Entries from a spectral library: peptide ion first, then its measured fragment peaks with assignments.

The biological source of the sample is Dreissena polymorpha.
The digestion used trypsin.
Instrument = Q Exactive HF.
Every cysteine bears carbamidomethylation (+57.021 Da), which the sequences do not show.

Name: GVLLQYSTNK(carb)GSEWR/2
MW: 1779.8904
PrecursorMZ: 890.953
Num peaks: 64
129.102 19 a2
157.097 18 b2
159.092 8 imm(W)
172.072 24
175.120 13 y1
186.123 14
199.181 10 internal-LL-CO
204.134 17
225.160 19
227.175 10 internal-LL
242.150 23 internal-LQ
258.120 12
269.088 12
270.181 100 b3
285.156 7
286.115 42
314.182 8
315.167 9
323.135 16
332.195 15
340.161 16
355.231 9 internal-LLQ
355.272 7 a4
357.186 20
361.198 31 y2
368.157 11
383.264 14 b4
385.185 20
398.241 7
436.218 8
453.245 12
464.213 7
481.241 8
490.238 7 y3
518.273 23
634.292 35 y5
646.332 28 b12²⁺
669.811 7
675.383 10
761.357 15
762.373 8
805.391 7 y6
919.433 9 y7
924.423 14
977.478 9
995.463 14
1003.456 11 y8-NH3
1020.483 18 y8
1064.510 33
1090.498 20 y9-NH3
1107.518 46 y9
1155.495 23
1227.573 44
1253.555 28 y10-NH3
1266.532 16
1270.585 39 y10
1283.544 14
1338.614 11
1355.628 29
1381.614 25 y11-NH3
1396.636 21
1398.642 30 y11
1469.723 6
1511.748 7 y12
Probability correct: 90%